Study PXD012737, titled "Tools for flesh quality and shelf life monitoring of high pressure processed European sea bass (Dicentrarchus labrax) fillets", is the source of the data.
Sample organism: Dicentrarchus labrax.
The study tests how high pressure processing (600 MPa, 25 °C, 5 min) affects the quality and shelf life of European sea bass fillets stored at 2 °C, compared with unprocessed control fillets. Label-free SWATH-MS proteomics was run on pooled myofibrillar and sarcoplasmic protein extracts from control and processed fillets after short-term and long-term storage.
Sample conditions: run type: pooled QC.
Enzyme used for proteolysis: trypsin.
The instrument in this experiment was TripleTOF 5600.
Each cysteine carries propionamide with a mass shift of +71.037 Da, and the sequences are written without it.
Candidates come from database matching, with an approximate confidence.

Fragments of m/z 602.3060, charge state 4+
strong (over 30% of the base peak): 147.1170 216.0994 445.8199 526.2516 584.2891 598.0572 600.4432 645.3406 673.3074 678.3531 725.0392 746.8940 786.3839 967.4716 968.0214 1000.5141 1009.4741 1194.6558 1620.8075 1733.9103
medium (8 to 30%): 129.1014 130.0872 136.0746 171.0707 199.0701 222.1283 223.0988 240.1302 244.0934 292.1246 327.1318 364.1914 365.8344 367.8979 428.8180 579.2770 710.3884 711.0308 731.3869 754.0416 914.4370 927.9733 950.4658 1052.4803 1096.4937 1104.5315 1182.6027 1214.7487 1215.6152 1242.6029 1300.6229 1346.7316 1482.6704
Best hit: TNEKAELQHLNDRFASYIEK
Chance of being right: 0.99
PTMs: none
Chemical formula: C105H164N30O35
Calculated mass: 2405.1975 Da
Backbone bonds with an ion: 11 of 19
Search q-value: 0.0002
Observed mass: 2405.195 Da
Stretches of unproven order: T1-N2, E3-K4, A5-E6, N11-S16
What each peak is:
129.1014	y1-18
130.0872	y1-17
136.0746	imm(Y)
199.0701	b2-17
216.0994	b2
244.0934	internal NE
327.1318	b3-18
526.2516	b9^2
598.0572	parent-17^4
645.3406	y16^3
673.3074	b6
678.3531	y11^2
711.0308	b18^3
746.8940	y12^2
754.0416	b19^3
786.3839	b7
927.9733	b16^2
1009.4741	b17^2
1242.6029	y10
1620.8075	y13
1733.9103	y14